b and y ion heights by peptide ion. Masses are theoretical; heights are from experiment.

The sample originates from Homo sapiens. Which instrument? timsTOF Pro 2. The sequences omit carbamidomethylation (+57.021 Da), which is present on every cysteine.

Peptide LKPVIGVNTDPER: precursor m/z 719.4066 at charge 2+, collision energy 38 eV
401.214	100	y3
438.307	12	b4
516.241	12	y4
551.392	17	b5
608.413	11	b6
617.289	17	y5
731.332	26	y6
830.400	24	y7
887.422	53	y8
1000.506	37	y9
1037.599	10	b10
1099.574	23	y10
1196.627	35	y11

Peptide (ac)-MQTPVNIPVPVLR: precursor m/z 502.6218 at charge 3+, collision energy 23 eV
288.203	10	y2
340.726	33	y6++
387.271	7	y3
397.268	9	y7++
454.290	7	y8++
503.824	15	y9++
583.393	8	y5
680.445	100	y6
793.529	20	y7
907.572	10	y8

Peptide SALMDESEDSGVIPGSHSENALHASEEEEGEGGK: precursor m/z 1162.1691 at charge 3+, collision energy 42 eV
403.201	88	b4
629.763	89	y12++
1075.965	29	y21++
1182.524	49	b23++
1210.552	37	y24++
1221.494	31	b12
1258.518	14	y12
1371.602	100	y13

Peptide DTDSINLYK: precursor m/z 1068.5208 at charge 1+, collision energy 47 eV
419.141	72	b4
532.225	71	b5
650.387	80	y5
737.419	100	y6
759.352	45	b7
953.494	37	y8

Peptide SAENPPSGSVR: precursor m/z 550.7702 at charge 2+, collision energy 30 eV
288.119	34	b3
402.162	54	b4
505.273	7	y5
602.326	31	y6
699.378	100	y7
813.421	39	y8
942.464	14	y9

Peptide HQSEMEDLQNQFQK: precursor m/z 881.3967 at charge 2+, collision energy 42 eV
550.298	100	y4
613.240	53	b5
664.341	86	y5
742.282	48	b6
857.309	53	b7
970.393	69	b8
1020.511	58	y8
1098.452	46	b9
1149.553	75	y9
1212.495	27	b10
1280.594	68	y10
1340.554	54	b11
1409.637	28	y11
1615.681	54	b13

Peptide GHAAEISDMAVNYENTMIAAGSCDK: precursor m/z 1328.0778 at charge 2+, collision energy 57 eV
466.204	62	b5
637.261	72	y6
666.321	100	b7
708.298	62	y7
781.348	52	b8
821.382	87	y8
983.425	56	b10
1082.494	31	b11
1167.513	48	y11

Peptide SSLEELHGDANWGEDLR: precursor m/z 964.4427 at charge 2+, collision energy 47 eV
288.203	54	y2
417.198	100	b4
546.241	72	b5
589.294	52	y5
796.384	24	b7
853.405	89	b8
889.416	37	y7
1039.469	18	b10
1382.645	39	y12

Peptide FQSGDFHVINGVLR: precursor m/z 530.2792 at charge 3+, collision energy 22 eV
276.134	19	b2
363.166	14	b3
454.277	16	y8++
459.709	18	b8++
527.811	19	y9++
558.336	16	y5
585.325	7	y10++
613.836	20	y11++
657.352	100	y12++
671.420	36	y6
721.381	13	y13++
770.488	11	y7
819.342	1	b7
907.547	15	y8
1226.664	9	y11

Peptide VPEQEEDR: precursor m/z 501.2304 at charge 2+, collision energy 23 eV
290.146	46	y2
326.171	39	b3
419.188	33	y3
454.230	34	b4
548.231	36	y4
583.272	37	b5
676.290	100	y5
712.315	17	b6
805.332	6	y6

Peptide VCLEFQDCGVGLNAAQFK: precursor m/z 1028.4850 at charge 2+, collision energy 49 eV
260.106	70	b2
373.190	46	b3
493.277	100	y4
502.233	55	b4
564.314	30	y5
649.301	57	b5
678.357	48	y6
777.360	89	b6
791.441	31	y7
848.462	65	y8
892.387	43	b7
1004.552	41	y10
1052.418	26	b8
1109.439	70	b9
1164.583	51	y11
1279.610	18	y12
1407.669	52	y13